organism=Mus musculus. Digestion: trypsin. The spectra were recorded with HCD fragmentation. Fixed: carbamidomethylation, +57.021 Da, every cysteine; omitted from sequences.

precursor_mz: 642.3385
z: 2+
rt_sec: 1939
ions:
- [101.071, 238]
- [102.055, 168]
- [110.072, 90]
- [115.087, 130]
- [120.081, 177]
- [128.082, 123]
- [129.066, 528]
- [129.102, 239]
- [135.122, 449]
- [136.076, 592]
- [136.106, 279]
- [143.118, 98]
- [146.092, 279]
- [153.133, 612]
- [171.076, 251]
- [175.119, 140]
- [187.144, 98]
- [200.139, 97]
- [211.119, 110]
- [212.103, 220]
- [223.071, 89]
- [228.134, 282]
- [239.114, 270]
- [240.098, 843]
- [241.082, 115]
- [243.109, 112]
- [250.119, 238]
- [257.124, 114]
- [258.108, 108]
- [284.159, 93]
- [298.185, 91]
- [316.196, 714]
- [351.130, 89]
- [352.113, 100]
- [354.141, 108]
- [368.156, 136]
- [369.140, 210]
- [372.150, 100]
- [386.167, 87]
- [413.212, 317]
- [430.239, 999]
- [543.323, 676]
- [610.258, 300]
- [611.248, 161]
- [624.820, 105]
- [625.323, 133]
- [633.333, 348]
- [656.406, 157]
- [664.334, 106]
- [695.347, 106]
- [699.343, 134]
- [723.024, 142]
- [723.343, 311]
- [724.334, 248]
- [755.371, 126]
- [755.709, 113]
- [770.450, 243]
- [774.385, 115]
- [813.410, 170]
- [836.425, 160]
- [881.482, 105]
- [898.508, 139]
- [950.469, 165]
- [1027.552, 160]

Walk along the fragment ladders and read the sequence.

Precursor: m/z 642.3385; charge: 2+; neutral mass: 1282.662 Da.

Starting from water plus a proton (19.018), the y series reads from the C-terminus:
y1 153.133: +134.115 = K(+6.02)
y2 316.196: +163.063 = Y
y3 430.239: +114.043 = N
y4 543.323: +113.084 = L/I
y5 656.406: +113.083 = L/I
y6 770.450: +114.044 = N
y7 898.508: +128.058 = Q
y8 1027.552: +129.044 = E
Taking the last y ion from MH+ leaves 256.12 = perhaps Q + Q

The b ladder begins at 1.007 (a proton) and is read from the N-terminus:
b2 257.124: +256.117 = perhaps Q + Q
b3 386.167: +129.043 = E

What the steps support is [gap 256.117]EQNLLNYK[Label:13C(6)]; they leave the rest open. L is written for L/I.

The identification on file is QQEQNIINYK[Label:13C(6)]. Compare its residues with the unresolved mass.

The gap of 256.117 is QQ, calculated 256.117.
Peptide mass: 1282.661 Da (calculated).

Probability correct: 99%
Matched peaks:
* 153.133 = y1
* 316.196 = y2
* 430.239 = y3
* 543.323 = y4
* 656.406 = y5
* 770.450 = y6
* 898.508 = y7
* 1027.552 = y8
* 257.124 = b2
* 386.167 = b3
* 135.122 = y1-H2O
* 136.106 = y1-NH3
* 298.185 = y2-H2O
* 413.212 = y3-NH3
* 881.482 = y7-NH3
* 239.114 = b2-H2O
* 240.098 = b2-NH3
* 368.156 = b3-H2O
* 369.140 = b3-NH3
* 610.258 = b5-H2O
* 611.248 = b5-NH3
* 723.343 = b6-H2O
* 836.425 = b7-H2O
* 950.469 = b8-H2O
* 101.071 = a1
* 633.333 = precursor-H2O++
* 200.139 = int. NI-CO
* 228.134 = int. NI
* 243.109 = int. QN
* 258.108 = int. QE
* 354.141 = int. EQN-H2O
* 372.150 = int. EQN
* 102.055 = immonium E
* 136.076 = immonium Y